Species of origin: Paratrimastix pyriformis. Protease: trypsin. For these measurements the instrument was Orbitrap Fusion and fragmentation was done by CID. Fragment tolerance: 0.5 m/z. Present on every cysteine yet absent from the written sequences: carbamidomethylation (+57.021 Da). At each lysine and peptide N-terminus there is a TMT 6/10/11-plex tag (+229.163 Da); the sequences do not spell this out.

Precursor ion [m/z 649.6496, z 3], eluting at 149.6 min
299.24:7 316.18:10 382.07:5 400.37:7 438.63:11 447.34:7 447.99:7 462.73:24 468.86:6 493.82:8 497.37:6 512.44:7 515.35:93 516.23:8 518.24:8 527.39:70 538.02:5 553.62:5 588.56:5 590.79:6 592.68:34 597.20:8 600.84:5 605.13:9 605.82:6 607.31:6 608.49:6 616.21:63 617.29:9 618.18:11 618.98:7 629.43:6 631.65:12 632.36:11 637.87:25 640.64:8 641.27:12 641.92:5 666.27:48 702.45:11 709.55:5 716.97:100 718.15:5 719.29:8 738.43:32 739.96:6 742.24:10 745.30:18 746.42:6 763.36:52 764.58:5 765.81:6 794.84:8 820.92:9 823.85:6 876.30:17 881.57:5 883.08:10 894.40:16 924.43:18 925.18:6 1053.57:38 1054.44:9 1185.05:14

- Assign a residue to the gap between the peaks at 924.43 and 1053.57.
  Measured gap 129.14 versus residue mass 129.04: a match to glutamate (E).

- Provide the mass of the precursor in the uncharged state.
  The calculation (m/z − 1.00728) × 3 returns 1945.927 Da.

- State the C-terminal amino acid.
  Arginine, written R.

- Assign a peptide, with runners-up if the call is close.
  YTLMWEMFTPENR
P(correct): 0.99
Could also be: none close

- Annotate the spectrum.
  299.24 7 ?
316.18 10 ?
382.07 5 ?
400.37 7 ?
438.63 11 ?
447.34 7 ?
447.99 7 ?
462.73 24 b5²⁺
468.86 6 ?
493.82 8 ?
497.37 6 ?
512.44 7 y8²⁺
515.35 93 y4
516.23 8 y4 13C
518.24 8 b6-H2O²⁺
527.39 70 b6²⁺
538.02 5 ?
553.62 5 ?
588.56 5 ?
590.79 6 ?
592.68 34 b7²⁺
597.20 8 ?
600.84 5 ?
605.13 9 y9²⁺
605.82 6 ?
607.31 6 b3
608.49 6 ?
616.21 63 y5
617.29 9 y5 13C
618.18 11 ?
618.98 7 ?
629.43 6 ?
631.65 12 ?
632.36 11 ?
637.87 25 ?
640.64 8 ?
641.27 12 ?
641.92 5 ?
666.27 48 b8²⁺
702.45 11 ?
709.55 5 ?
716.97 100 b9²⁺
718.15 5 ?
719.29 8 ?
738.43 32 b4
739.96 6 ?
742.24 10 ?
745.30 18 ?
746.42 6 ?
763.36 52 y6
764.58 5 ?
765.81 6 ?
794.84 8 ?
820.92 9 b11-H2O²⁺
823.85 6 ?
876.30 17 ?
881.57 5 ?
883.08 10 ?
894.40 16 y7
924.43 18 b5
925.18 6 ?
1053.57 38 b6
1054.44 9 b6 13C
1185.05 14 ?

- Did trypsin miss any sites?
  None.

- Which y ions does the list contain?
  y4, y5, y6, y7, y8 and y9.

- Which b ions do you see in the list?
  b3, b4, b5, b6, b7, b8 and b9.

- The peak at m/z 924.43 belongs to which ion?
  The signal at m/z 924.43 is annotated b5: the first 5 residues (YTLMW), charge 1+.